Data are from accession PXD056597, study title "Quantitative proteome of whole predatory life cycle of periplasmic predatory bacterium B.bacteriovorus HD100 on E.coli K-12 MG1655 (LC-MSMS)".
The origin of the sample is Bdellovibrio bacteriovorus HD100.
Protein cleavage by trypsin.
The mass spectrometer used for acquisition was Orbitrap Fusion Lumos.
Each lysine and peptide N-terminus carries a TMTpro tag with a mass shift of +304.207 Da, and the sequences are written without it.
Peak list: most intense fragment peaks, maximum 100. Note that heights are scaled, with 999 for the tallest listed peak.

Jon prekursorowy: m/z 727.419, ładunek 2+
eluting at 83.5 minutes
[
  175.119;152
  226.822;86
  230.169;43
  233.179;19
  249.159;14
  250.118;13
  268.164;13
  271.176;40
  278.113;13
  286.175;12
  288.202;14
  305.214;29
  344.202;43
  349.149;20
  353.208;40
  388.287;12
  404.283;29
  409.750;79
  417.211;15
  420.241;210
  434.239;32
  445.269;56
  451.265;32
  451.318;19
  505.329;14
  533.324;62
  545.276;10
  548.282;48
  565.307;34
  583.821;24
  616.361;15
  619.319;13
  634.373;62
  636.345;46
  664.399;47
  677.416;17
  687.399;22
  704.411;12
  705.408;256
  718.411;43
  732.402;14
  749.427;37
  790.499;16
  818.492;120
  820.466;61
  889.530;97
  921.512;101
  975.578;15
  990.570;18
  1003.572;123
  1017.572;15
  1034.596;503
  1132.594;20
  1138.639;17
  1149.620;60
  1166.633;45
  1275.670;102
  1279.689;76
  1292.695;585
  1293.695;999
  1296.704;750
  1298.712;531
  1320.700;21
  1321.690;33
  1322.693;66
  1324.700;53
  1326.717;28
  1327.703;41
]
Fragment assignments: y_1 at 175.119; internal ITA-18 at 268.164; y_2-17 at 271.176; internal ITA at 286.175; y_2 at 288.202; whole tag at 305.214; internal ANY at 349.149; b_1 at 420.241; y_3-17 at 434.239; y_3 at 451.265; a_2 at 505.329; b_2 at 533.324; y_4-17 at 548.282; y_4 at 565.307; b_3-18 at 616.361; y_5-17 at 619.319; b_3 at 634.373; y_5 at 636.345; a_4 at 677.416; b_4-18 at 687.399; b_4 at 705.408; precursor-18^2 at 718.411; y_6-17 at 732.402; y_6 at 749.427; a_5 at 790.499; b_5 at 818.492; y_7 at 820.466; b_6 at 889.530; y_8 at 921.512; a_7 at 975.578; b_7 at 1003.572; y_9-17 at 1017.572; y_9 at 1034.596; a_8 at 1138.639; b_8 at 1166.633
Sequence: DITALANYLR, probability 0.99
Formula: C59[13C]7H109N15[15N]2O19; Explained intensity: 37%; Protein match: Alpha-beta hydrolase superfamily protein (Bd0201, Q6MR93); Precursor neutral mass: 1452.823 Da